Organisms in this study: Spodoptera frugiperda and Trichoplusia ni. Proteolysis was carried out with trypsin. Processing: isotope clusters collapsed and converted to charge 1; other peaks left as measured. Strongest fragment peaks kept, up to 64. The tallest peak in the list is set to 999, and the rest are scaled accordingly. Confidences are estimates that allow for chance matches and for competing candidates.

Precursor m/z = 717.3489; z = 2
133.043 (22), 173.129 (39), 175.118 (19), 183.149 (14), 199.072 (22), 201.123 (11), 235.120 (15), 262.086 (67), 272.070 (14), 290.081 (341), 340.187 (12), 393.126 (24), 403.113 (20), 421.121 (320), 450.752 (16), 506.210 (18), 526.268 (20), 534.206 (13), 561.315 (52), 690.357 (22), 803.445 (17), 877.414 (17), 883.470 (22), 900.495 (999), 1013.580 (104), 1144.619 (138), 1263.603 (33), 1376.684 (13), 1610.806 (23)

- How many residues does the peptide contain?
  Its length is 11 residues.

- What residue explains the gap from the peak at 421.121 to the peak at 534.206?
  Subtraction gives 113.085, which matches the residue mass of leucine or isoleucine (L/I) (113.084).

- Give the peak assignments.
  175.118	y_1
561.315	y_4
690.357	y_5
803.445	y_6
900.495	y_7
450.752	y_7^2
1013.580	y_8
1144.619	y_9
290.081	b_2
421.121	b_3
534.206	b_4
883.470	y_7-NH3
272.070	b_2-H2O
403.113	b_3-H2O
133.043	a_1
262.086	a_2
393.126	a_3
506.210	a_4
173.129	internal-VT-CO
201.123	internal-VT
340.187	internal-PIE
526.268	internal-PIEW

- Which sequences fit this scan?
  C(+57.02)EMIPIEWVTR (prob. 0.99)

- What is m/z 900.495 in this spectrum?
  The m/z 900.495 peak is y_7, meaning the last 7 residues (PIEWVTR), charge 1+.

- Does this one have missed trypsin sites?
  It has none.

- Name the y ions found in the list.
  y1, y4, y5, y6, y7, y8 and y9.

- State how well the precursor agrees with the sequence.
  The computed m/z is 717.3494; the error is therefore -0.7 ppm.